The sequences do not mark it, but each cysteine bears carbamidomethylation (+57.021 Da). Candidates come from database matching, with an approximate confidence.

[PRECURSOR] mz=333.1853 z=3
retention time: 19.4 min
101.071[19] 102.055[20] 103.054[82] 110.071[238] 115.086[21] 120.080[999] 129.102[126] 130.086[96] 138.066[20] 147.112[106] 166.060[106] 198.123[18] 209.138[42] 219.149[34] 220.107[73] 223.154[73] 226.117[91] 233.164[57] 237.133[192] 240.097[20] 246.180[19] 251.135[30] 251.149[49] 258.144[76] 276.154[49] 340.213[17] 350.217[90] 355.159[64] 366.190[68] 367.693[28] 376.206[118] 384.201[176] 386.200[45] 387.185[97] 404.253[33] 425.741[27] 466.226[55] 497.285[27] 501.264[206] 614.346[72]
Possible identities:
1. FVHLPQEK [0.99]
Modified residues: none | Chemical formula: C47H72N12O12 | Share of listed intensity explained: 87% | Precursor neutral mass: 996.534 Da
What each peak is: 120.080 [F immonium], 110.071 [H immonium], 501.264 [y4], 237.133 [internal VH], 384.201 [b3], 129.102 [y1-H2O], 376.206 [y6++], 147.112 [y1], 387.185 [y3-NH3], 130.086 [y1-NH3], 226.117 [internal PQ], 350.217 [internal VHL], 258.144 [y2-H2O], 223.154 [internal HL-CO], 614.346 [y5], 366.190 [b3-H2O], 355.159 [internal PQE], 251.149 [internal HL], 276.154 [y2], 386.200 [y3-H2O], 209.138 [internal VH-CO], 219.149 [a2], 251.135 [y4++], 367.693 [y6-NH3++], 425.741 [y7++], 497.285 [b4], 102.055 [E immonium], 101.071 [Q immonium], 198.123 [internal PQ-CO]

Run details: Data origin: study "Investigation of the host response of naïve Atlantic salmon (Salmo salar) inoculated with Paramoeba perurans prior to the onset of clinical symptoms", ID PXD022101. The material is from Salmo salar. Recorded for this sample: material: blood serum. Digestion enzyme: trypsin. Run on Q Exactive, fragmented with HCD.